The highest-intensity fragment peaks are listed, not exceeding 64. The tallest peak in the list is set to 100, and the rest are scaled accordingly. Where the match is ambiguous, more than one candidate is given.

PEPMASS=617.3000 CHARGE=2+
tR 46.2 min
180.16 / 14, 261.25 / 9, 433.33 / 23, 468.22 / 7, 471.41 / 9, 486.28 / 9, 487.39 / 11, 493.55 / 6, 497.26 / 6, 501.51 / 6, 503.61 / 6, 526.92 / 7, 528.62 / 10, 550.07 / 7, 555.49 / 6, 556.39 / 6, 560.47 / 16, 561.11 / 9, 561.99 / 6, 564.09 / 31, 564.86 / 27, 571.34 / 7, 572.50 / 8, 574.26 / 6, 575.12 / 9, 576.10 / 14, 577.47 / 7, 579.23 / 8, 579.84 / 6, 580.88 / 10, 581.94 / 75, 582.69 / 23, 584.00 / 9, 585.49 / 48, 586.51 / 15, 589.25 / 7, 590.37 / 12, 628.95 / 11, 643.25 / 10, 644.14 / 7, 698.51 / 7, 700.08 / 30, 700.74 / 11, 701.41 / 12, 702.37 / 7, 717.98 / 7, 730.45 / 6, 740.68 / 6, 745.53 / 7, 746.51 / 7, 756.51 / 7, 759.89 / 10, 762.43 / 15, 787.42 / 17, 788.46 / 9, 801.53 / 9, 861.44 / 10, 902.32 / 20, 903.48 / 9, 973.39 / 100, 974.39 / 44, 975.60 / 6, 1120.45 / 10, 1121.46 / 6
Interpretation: IM[Oxidation]ADSGPIYDK[Label:13C(6)15N(2)]
Est. probability: 0.99
Mods: oxidation on M2 and a heavy SILAC label on K11 | Calculated mass: 1232.5838 Da | Error: +1.3 ppm | Backbone bonds with an ion: 7 of 10 | Source protein: Thrombospondin-1 (THBS1, P07996) | Species: Homo sapiens
Peak identities:
m/z 261.25: b2
m/z 433.33: y3
m/z 487.39: y9 2+
m/z 643.25: y5
m/z 700.08: y6
m/z 787.42: y7
m/z 788.46: y7 iso1
m/z 801.53: b8
m/z 902.32: y8
m/z 903.48: y8 iso1
m/z 973.39: y9
m/z 974.39: y9 iso1
m/z 1120.45: y10
m/z 1121.46: y10 iso1

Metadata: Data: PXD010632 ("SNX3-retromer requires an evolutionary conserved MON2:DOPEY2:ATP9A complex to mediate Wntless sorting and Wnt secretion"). Sample origin: Homo sapiens. The sample: strain: RPE-1; material: cell lysate; extract: GFP nanotrap immunoprecipitation; silac channels: GFP (light), GFP-SNX3 (medium), GFP-SNX12 (heavy). Proteolysis was carried out with trypsin. Instrument: LTQ Orbitrap Velos, CID. MS2 resolution: low (0.5 m/z tolerance).